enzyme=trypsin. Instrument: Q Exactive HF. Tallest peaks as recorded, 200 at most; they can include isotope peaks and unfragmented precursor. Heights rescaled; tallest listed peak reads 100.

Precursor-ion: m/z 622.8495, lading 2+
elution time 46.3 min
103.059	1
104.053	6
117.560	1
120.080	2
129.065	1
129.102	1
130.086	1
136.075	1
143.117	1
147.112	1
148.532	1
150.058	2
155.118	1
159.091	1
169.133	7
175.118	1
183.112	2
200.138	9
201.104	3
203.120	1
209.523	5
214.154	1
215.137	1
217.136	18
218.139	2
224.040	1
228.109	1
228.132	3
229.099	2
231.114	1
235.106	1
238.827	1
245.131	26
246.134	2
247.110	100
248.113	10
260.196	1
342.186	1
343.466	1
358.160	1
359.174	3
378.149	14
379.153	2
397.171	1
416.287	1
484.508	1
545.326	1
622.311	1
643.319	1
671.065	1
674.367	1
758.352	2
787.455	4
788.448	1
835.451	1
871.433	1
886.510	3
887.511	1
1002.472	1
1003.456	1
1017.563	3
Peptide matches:
1. NLMVLEEGVIK | high, 99%
Calculated monoisotopic mass: 1243.6846 Da; Precursor error: -0.1 ppm; Backbone bonds with an ion: 8 of 10; Order not shown by the fragments: N1-L2, G8-V9
Fragment annotation:
* 104.053 = Imm-M
* 129.102 = y1-18
* 130.086 = y1-17
* 147.112 = y1
* 200.138 = a2
* 228.132 = b2
* 260.196 = y2
* 359.174 = b3
* 416.287 = y4
* 545.326 = y5
* 674.367 = y6
* 787.455 = y7
* 886.510 = y8
* 887.511 = y8+i
* 1017.563 = y9